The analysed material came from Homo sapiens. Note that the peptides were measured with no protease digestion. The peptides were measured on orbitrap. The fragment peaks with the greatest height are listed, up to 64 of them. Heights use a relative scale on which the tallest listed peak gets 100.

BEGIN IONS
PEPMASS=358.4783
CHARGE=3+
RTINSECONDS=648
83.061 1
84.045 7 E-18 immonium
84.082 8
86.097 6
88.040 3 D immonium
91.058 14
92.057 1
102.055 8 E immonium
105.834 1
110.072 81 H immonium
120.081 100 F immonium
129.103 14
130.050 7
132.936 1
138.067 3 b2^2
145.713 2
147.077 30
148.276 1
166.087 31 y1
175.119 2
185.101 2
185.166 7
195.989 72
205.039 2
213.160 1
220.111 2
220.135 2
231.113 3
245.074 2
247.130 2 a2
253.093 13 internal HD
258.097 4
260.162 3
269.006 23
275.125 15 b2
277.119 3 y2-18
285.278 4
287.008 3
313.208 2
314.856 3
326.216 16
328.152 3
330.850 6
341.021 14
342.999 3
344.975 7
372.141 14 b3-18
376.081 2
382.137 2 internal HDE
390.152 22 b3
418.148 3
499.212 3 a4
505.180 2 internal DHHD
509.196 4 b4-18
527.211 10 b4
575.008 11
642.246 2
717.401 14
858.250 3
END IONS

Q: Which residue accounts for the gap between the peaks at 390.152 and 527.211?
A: Gap: 137.059 | Match: histidine (H) | Residue mass: 137.059

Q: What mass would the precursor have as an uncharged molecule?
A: The expression (m/z − 1.00728) × 3 evaluates to 1072.413 Da.

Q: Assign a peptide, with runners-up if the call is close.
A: HHDHHDEF [95%]

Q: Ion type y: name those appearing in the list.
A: y1.

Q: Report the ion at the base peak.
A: The ion observed at m/z 120.081 is F immonium. It represents the immonium ion of phenylalanine.

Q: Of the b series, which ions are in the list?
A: b2, b3 and b4.

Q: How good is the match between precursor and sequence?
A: The deviation from the calculated m/z of 358.4776 is +1.8 ppm.